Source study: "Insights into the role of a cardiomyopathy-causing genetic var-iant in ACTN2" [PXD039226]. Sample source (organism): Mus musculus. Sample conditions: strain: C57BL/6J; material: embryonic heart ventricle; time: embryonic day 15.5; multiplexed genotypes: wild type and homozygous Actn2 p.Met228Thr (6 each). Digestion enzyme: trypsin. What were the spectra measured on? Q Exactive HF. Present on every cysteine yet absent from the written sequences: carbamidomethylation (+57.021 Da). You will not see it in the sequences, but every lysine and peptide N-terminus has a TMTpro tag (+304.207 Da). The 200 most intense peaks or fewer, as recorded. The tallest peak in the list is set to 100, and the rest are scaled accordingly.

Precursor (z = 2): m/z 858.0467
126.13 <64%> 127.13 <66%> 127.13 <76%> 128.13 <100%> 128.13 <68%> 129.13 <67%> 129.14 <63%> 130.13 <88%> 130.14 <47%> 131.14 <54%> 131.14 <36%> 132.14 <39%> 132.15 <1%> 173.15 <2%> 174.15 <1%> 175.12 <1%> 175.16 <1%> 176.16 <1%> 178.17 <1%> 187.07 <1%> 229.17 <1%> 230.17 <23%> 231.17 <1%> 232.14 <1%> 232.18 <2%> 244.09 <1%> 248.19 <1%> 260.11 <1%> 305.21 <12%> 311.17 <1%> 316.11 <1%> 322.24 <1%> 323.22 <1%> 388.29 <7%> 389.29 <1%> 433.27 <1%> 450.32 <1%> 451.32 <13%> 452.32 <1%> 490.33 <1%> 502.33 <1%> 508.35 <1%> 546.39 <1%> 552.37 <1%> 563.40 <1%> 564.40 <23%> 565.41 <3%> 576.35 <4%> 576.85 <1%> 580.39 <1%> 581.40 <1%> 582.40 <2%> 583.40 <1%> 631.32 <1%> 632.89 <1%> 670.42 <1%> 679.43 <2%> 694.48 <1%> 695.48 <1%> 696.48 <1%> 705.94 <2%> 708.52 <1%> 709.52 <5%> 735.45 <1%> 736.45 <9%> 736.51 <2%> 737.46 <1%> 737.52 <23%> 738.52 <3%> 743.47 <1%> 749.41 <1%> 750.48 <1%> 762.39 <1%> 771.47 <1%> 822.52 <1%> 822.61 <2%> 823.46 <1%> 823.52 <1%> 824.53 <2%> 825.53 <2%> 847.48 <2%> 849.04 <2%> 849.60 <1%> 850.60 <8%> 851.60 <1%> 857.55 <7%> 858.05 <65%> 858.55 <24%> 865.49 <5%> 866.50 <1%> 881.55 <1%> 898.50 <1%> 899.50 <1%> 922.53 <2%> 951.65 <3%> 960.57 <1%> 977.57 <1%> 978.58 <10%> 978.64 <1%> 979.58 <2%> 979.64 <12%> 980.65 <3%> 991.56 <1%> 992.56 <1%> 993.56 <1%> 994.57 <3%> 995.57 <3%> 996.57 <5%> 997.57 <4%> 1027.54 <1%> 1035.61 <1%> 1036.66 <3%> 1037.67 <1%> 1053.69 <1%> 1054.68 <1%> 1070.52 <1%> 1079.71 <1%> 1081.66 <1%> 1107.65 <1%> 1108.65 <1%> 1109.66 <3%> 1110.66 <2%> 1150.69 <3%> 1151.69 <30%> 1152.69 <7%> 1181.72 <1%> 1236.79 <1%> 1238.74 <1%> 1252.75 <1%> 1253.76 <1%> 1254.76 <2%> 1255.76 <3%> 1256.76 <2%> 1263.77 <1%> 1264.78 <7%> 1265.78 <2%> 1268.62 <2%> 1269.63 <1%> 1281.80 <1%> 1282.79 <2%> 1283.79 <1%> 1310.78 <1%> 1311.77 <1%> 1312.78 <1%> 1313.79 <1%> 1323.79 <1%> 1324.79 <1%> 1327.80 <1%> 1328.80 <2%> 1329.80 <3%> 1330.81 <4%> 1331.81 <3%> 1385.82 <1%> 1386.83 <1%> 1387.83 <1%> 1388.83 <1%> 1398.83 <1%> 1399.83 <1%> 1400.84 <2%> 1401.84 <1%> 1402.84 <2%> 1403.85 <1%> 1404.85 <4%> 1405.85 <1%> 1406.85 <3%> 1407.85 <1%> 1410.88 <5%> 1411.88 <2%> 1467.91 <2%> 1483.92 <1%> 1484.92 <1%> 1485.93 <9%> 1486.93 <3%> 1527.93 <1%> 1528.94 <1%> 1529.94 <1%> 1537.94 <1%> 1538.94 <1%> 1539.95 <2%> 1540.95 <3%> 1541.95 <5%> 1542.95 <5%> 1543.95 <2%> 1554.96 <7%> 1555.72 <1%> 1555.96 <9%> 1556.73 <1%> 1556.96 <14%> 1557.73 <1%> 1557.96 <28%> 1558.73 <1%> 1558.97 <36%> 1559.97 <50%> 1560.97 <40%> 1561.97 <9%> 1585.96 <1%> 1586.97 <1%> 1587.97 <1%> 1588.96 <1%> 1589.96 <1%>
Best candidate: KLEGDLK, probability 65%; else KLEGDIK, probability 35%
What each peak is (first sequence):
  126.13 reporter
  127.13 reporter
  127.13 reporter
  128.13 reporter
  128.13 reporter
  129.13 reporter
  129.14 reporter
  130.13 reporter
  130.14 reporter
  131.14 reporter
  131.14 reporter
  132.14 reporter
  132.15 reporter
  305.21 cleaved tag
  451.32 y1
  452.32 y1 isotope
  546.39 y2-H2O
  564.40 y2
  565.41 y2 isotope
  576.35 b5 2+
  576.85 b5 2+ isotope
  632.89 b6 2+
  679.43 y3
  709.52 a1
  736.45 y4
  737.46 y4 isotope
  737.52 b1
  738.52 b1 isotope
  822.61 a2
  847.48 y5-H2O
  849.04 p-H2O 2+
  850.60 b2
  851.60 b2 isotope
  858.05 p 2+
  858.55 p 2+ isotope
  865.49 y5
  866.50 y5 isotope
  951.65 a3
  960.57 y6-H2O
  978.58 y6
  979.58 y6 isotope
  979.64 b3
  980.65 b3 isotope
  1036.66 b4
  1037.67 b4 isotope
  1151.69 b5
  1152.69 b5 isotope
  1236.79 a6
  1264.78 b6
  1265.78 b6 isotope